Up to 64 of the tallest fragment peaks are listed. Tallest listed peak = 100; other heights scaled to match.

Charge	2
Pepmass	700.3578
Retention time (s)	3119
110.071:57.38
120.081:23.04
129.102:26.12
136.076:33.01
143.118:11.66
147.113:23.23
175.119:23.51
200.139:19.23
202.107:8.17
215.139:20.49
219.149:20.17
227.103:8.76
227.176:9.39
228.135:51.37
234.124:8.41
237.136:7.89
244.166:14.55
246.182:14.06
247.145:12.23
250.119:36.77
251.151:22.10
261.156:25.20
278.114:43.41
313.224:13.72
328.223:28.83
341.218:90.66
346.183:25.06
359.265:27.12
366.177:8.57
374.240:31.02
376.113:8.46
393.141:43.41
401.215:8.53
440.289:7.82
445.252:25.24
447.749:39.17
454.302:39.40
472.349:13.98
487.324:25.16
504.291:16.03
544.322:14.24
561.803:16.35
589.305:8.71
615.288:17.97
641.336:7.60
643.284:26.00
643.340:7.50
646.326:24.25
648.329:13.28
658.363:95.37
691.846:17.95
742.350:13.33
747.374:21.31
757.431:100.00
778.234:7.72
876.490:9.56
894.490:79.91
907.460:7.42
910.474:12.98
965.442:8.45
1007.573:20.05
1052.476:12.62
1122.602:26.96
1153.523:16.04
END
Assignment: NYDLHVNVVGGGR (high, 99%)
Modifications: none; Chemical formula: C60H94N20O19; Calculated monoisotopic mass: 1398.7004 Da; Share of listed intensity explained: 53%; Cleavages seen: 10 of 12; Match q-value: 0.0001; Source protein: endopeptidase La (lonC, A0A857DKA6); Organism: Dehalobacter restrictus; Neutral mass: 1398.701 Da; Residues whose order the peaks leave open: none
Peak labels:
y1+ +R: 175.119
y4+ +GGG: 346.183
y5+ +V: 445.252
y6+ +V: 544.322
y7+ +N: 658.363
y8+ +V: 757.431
y9+ +H: 894.490
y9++: 447.749
y10+ +L: 1007.573
y10++: 504.291
y11+ +D: 1122.602
y11++: 561.803
y12++ +Y: 643.340
b2+ +NY: 278.114
b3+ +D: 393.141
b5+ +LH: 643.284
b6+ +V: 742.350
y7-NH3+: 641.336
b3-NH3+: 376.113
a2+: 250.119
a5+: 615.288
prec-NH3++: 691.846
int HV: 237.136
int LH: 251.151
int DLH: 366.177
H immonium: 110.071
Y immonium: 136.076

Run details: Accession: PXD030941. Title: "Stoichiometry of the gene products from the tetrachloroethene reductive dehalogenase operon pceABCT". Material from Dehalobacter restrictus was analysed. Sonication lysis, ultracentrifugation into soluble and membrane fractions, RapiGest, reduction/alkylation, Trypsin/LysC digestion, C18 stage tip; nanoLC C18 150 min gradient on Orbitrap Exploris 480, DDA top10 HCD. Proteins were cut into peptides with trypsin. Note that the data were acquired on Orbitrap Exploris 480 with HCD fragmentation.